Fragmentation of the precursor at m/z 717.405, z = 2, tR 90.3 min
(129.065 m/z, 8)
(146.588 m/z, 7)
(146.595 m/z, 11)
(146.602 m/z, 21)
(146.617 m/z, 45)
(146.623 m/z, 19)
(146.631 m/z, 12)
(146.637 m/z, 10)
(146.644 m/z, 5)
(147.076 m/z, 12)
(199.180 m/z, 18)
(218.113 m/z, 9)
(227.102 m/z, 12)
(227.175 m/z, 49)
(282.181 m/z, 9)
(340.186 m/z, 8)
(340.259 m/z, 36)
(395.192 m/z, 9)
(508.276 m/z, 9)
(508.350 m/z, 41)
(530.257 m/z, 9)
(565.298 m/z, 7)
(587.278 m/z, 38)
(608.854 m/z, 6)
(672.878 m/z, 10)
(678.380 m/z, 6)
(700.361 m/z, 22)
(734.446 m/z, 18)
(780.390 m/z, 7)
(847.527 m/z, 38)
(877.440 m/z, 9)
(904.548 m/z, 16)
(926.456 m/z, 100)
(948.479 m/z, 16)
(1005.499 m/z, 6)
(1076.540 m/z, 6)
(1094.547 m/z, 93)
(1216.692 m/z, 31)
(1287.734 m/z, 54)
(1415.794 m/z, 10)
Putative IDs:
  LLLPAPELGPSQAGA (high)
Modified residues: none | Molecular formula: C65H108N16O20 | Theoretical neutral mass: 1432.7926 Da | Explained intensity: 76% | Backbone bonds with an ion: 8 of 14 | Taxon: Homo sapiens | Precursor neutral mass: 1432.795 Da | Order taken from the database: P4-A5, P6-E7, P10-Q12, G14-A15
Fragment assignments:
- y(2), 147.076
- y(3), 218.113
- y(6), 530.257
- y(7), 587.278
- y(8), 700.361
- y(10), 926.456
- y(12), 1094.547
- b(2), 227.175
- b(3), 340.259
- b(5), 508.350
- b(7), 734.446
- b(8), 847.527
- b(9), 904.548
- b(12), 1216.692
- b(13), 1287.734
- y(2)-18, 129.065
- y(12)-18, 1076.540
- a(2), 199.180
- int PE, 227.102
- int LPA, 282.181
- int PEL, 340.186
- int PAPE, 395.192
- int PAPEL, 508.276
- int PAPELG, 565.298

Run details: The sample was obtained from Homo sapiens. Sample details: run type: fraction series; strain: SK-N-MC expressing HLA-A*02:01; material: cells; health: Ewing sarcoma; treatment: untreated; extract: HLA class I peptides (bb7.2 immunoprecipitation); fraction: 6. No protease was added before measurement. The measurements were made on Orbitrap Fusion.